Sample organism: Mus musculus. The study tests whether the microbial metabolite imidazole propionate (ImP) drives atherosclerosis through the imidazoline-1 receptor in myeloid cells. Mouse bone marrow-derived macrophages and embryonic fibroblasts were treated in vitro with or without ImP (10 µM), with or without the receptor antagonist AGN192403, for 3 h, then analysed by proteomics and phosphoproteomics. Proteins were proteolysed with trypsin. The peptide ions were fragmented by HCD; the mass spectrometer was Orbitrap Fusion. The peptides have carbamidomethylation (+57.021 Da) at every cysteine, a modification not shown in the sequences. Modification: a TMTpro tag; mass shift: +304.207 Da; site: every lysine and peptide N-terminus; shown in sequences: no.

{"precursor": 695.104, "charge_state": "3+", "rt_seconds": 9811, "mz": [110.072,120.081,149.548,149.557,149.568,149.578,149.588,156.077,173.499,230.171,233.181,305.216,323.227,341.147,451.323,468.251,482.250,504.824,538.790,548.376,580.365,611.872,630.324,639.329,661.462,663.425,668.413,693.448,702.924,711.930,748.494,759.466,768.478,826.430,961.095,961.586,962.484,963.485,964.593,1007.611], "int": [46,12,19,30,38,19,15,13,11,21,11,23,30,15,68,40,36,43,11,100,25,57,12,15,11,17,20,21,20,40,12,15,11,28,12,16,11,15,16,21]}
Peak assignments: 451.323 y1; 548.376 y2; 661.462 y3; 748.494 y4; 504.824 b4²⁺; 611.872 b6²⁺; 668.413 b7²⁺; 711.930 b8²⁺; 768.478 b9²⁺; 702.924 b8-H2O²⁺; 759.466 b9-H2O²⁺; 305.216 whole tag
Sequence: VKGDVDISLPK
Confidence: 99%
Modified residues: only the fixed ones; Formula: C76[13C]21H166N16[15N]6O26; From protein: AHNAK nucleoprotein (Ahnak, E9Q616); Neutral mass: 2082.290 Da